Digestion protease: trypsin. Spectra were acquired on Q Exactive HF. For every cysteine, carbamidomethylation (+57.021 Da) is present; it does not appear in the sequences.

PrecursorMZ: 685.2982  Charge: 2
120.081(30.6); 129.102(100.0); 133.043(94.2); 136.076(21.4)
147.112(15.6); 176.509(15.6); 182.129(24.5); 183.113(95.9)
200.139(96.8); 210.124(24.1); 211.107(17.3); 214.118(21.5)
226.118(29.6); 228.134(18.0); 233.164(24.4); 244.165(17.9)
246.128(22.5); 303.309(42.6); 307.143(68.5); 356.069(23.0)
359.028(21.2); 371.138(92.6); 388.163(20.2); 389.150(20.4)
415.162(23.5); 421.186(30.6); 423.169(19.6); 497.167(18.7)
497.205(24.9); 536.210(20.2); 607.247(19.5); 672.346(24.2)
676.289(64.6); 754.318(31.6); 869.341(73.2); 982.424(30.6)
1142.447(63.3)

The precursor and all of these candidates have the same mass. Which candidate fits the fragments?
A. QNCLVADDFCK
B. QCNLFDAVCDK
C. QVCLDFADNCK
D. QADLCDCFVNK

Option C.

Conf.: confident
Annotation: imm. F at 120.081; y1-H2O at 129.102; imm. C(cam) at 133.043; y1 at 147.112; a2 at 200.139; b2-H2O at 210.124; b2-NH3 at 211.107; b2 at 228.134; y2 at 307.143; b3-NH3 at 371.138; b3 at 388.163; int(CLD) at 389.150; y3 at 421.186; y4 at 536.210; y5 at 607.247; precursor-H2O^2 at 676.289; y6 at 754.318; y7 at 869.341; y8 at 982.424; y9 at 1142.447